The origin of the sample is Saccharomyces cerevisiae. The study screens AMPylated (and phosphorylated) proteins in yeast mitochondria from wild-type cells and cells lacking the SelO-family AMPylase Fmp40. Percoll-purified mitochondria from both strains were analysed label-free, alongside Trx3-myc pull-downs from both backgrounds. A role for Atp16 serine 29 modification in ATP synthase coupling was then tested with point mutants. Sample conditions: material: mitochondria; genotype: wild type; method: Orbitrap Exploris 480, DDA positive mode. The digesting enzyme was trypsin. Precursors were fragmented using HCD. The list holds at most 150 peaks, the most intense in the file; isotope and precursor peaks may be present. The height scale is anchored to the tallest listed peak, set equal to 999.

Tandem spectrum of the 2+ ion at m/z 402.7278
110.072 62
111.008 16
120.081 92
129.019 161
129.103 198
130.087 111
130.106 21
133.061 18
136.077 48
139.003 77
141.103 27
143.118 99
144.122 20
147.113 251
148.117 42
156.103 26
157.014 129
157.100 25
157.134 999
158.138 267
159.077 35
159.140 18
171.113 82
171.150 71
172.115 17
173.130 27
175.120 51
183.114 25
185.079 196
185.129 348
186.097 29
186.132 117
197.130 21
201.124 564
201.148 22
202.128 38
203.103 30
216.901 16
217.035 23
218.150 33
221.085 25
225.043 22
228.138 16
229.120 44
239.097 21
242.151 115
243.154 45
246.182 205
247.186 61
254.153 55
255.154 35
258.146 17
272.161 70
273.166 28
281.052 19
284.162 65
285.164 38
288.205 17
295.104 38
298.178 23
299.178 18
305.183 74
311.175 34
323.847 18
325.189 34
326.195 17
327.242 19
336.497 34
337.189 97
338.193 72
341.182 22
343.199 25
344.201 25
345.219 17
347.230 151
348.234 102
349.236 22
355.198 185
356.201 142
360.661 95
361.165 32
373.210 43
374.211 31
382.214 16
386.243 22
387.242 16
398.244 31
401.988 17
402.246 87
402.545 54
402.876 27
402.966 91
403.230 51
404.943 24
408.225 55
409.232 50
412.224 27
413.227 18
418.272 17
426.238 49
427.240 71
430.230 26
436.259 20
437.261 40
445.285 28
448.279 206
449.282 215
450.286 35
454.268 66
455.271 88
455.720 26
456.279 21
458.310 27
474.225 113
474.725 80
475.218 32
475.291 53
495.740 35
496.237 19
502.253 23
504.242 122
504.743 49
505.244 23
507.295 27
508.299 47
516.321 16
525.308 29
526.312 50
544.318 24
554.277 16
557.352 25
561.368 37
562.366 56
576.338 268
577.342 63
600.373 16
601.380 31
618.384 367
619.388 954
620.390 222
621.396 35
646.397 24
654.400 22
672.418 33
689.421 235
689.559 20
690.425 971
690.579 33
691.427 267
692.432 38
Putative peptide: DITGLSAK, 99%
Monoisotopic mass: 803.4389 Da
Precursor error: +2.7 ppm
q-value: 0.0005
Protein match: Small ribosomal subunit protein bS18m (RSM18, P40033)
Order not fixed by the main ion series: none
Peak identities: 129.103 is y1-H2O | 130.087 is y1-NH3 | 130.106 is y1-H2O+i | 147.113 is y1 | 148.117 is y1+i | 201.124 is a2 | 202.128 is a2+i | 218.150 is y2 | 229.120 is b2 | 305.183 is y3 | 345.219 is y7^2 | 418.272 is y4 | 475.291 is y5 | 576.338 is y6 | 577.342 is y6+i | 689.421 is y7
Probably mixed in: LAGITTVK (2+), giving 185.129 is b2 | 242.151 is b3 | 246.182 is y2 | 347.230 is y3 | 448.279 is y4 | 618.384 is y6